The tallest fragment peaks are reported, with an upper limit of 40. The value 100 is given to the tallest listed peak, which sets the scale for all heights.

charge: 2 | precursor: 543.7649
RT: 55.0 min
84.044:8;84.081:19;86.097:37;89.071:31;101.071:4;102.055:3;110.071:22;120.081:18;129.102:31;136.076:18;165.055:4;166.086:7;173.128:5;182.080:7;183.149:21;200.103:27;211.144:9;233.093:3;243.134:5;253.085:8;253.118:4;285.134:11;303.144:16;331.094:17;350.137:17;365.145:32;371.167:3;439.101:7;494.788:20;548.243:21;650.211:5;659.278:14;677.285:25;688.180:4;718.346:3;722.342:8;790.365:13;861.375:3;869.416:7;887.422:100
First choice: AQPLESGTHF, probability 99%
Modified residues: none
Theoretical neutral mass: 1085.5142 Da
Precursor mass error: +1.0 ppm
Bonds covered: 6 of 9
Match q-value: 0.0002
Protein match: Eukaryotic translation initiation factor 4 gamma 2 (EIF4G2, P78344)
Position in protein: 662-671
Organism: Homo sapiens
Residues the ladder does not order: A1-Q2, S6-T8
What each peak is: 84.044: imm(E-H2O), 86.097: imm(L/I), 101.071: imm(Q), 102.055: imm(E), 110.071: imm(H), 120.081: imm(F), 166.086: y1, 183.149: internal PL-CO, 200.103: b2, 211.144: internal PL, 243.134: internal LE, 285.134: y2-H2O, 303.144: y2, 548.243: y5, 659.278: y6-H2O, 677.285: y6, 790.365: y7, 869.416: y8-H2O, 887.422: y8

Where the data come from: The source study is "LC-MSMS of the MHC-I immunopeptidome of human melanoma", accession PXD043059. The biological source of the sample is Homo sapiens. Experimental condition: extract: MHC class I immunoprecipitated peptides. Digestion: none; peptides measured without protease treatment. Which instrument? orbitrap.